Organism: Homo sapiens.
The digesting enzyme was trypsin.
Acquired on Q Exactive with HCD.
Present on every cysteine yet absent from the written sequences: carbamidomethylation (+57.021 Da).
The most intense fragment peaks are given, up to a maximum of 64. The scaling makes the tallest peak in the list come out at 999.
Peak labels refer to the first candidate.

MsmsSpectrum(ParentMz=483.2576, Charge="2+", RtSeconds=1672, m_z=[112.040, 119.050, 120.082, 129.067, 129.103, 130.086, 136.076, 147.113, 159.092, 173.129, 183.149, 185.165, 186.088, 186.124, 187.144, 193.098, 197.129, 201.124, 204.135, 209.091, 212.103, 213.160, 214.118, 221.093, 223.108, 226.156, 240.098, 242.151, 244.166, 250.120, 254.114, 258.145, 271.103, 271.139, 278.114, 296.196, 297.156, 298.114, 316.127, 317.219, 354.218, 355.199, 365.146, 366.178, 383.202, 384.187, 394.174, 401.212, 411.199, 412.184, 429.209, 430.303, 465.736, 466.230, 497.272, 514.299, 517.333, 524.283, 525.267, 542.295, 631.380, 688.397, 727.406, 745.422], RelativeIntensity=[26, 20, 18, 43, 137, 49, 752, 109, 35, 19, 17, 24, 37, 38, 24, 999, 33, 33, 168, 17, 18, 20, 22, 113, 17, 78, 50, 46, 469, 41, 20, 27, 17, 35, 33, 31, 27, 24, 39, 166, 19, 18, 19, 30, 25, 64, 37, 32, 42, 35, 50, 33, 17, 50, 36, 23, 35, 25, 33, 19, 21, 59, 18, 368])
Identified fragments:
y(1) +K 147.11
y(2) +G 204.14
y(3) +L 317.22
y(4) +L 430.30
y(5) +S 517.33
y(6) +N 631.38
y(7) +G 688.40
y(8) +G 745.42
b(2) +GY 221.09
b(3) +G 278.11
y(1)-H2O 129.10
y(1)-NH3 130.09
y(2)-H2O 186.12
y(8)-H2O 727.41
a(2) 193.10
a(3) 250.12
internal SL-CO 173.13
internal SL 201.12
internal GGNS 316.13
Imm-Y 136.08
Likeliest peptide: GYGGNSLLGK
Match probability: 99%
Monoisotopic mass: 964.4978 Da; Precursor error: +3.0 ppm; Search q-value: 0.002; Precursor neutral mass: 964.501 Da; Cleavage: one end was not made by the enzyme; Order not shown by the fragments: G1-Y2